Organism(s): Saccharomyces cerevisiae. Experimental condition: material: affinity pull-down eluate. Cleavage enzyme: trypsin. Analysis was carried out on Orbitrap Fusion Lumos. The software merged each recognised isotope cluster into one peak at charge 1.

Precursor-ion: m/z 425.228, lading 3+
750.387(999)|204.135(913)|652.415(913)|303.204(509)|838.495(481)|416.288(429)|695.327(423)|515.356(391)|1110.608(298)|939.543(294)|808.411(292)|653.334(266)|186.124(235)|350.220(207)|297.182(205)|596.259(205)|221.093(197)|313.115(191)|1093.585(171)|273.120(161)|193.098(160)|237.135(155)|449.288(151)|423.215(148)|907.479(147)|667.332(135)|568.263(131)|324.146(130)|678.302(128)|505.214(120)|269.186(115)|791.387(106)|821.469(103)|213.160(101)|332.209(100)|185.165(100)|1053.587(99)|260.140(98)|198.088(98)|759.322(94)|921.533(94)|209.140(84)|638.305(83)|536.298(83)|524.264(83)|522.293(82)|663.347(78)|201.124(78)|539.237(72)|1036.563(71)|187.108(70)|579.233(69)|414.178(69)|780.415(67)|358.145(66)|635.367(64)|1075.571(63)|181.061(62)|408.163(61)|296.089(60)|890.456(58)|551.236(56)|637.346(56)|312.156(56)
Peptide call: YGNTWHVIVGK
Assignment confidence: 99%
Elemental formula: C60H88N16O15; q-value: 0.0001; Measured neutral mass: 1272.662 Da
Fragment ions: 185.165 is int VI-CO; 186.124 is y2-H2O; 187.108 is y2-NH3; 193.098 is a2; 204.135 is y2; 209.140 is int HV-CO; 213.160 is int VI; 221.093 is b2; 237.135 is int HV; 273.120 is int GNT; 303.204 is y3; 324.146 is int WH; 350.220 is int HVI; 416.288 is y4; 423.215 is int WHV; 449.288 is int HVIV; 515.356 is y5; 524.264 is int TWHV; 536.298 is int WHVI; 539.237 is int NTWH; 652.415 is y6; 759.322 is b6; 821.469 is y7-NH3; 838.495 is y7; 921.533 is y8-H2O; 939.543 is y8; 1036.563 is y9-NH3; 1053.587 is y9; 1093.585 is y10-NH3; 1110.608 is y10